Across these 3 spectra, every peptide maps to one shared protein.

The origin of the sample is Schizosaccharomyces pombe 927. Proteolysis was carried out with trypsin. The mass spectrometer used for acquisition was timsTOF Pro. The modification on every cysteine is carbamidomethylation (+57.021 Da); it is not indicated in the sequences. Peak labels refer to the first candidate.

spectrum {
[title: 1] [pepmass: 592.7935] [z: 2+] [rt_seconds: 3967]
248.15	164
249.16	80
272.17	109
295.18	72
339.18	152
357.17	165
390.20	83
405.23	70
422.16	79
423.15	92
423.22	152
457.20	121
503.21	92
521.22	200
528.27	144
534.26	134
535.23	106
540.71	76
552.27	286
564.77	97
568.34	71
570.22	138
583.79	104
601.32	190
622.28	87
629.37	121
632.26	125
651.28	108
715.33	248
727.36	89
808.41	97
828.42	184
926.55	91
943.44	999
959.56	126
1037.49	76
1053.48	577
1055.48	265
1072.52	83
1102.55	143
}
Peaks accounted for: 423.22 is y3, 552.27 is y4, 715.33 is y5, 828.42 is y6, 943.44 is y7, 357.17 is b3, 534.26 is y4-H2O, 535.23 is y4-NH3, 1053.48 is y8-H2O, 583.79 is precursor-H2O++, 422.16 is YEE internal, 521.22 is DLYE internal
Sequences that fit:
  LQDLYEEFK | firm

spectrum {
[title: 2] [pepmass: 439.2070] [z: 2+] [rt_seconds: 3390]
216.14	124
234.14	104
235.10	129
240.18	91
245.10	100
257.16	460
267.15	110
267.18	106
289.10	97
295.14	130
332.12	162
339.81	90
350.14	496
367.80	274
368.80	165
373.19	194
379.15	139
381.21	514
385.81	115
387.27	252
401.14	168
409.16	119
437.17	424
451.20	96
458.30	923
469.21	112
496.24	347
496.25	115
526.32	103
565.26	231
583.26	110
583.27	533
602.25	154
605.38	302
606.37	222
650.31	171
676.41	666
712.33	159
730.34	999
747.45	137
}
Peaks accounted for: 234.14 is y2, 381.21 is y3, 496.24 is y4, 583.27 is y5, 730.34 is y6, 295.14 is b2, 216.14 is y2-H2O, 565.26 is y5-H2O, 712.33 is y6-H2O, 267.15 is a2, 437.17 is SDFS internal
Sequences that fit:
  FFSDFSK | firm

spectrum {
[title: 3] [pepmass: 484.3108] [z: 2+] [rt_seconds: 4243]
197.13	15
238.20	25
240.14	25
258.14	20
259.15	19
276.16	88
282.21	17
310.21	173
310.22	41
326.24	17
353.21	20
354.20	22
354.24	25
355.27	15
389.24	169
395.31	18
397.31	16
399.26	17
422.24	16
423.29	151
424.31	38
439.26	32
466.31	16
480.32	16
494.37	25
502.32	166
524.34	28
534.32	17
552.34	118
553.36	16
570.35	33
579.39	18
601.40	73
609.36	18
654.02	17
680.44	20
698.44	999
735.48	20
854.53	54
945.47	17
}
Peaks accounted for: 276.16 is y2, 389.24 is y3, 502.32 is y4, 601.40 is y5, 698.44 is y6, 399.26 is y7++, 854.53 is y8, 466.31 is b5, 579.39 is b6, 258.14 is y2-H2O, 680.44 is y6-H2O, 197.13 is VP internal, 310.21 is PVI internal, 552.34 is PVILE internal
Sequences that fit:
  LGVPVILEK | firm

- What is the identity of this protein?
  Putative cell signaling protein (SPAC32A11.02c, Q10327).

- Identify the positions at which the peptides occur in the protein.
  FFSDFSK (69-75), LQDLYEEFK (226-234), LGVPVILEK (422-430).

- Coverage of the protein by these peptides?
  3%, that is 25 of 851 residues.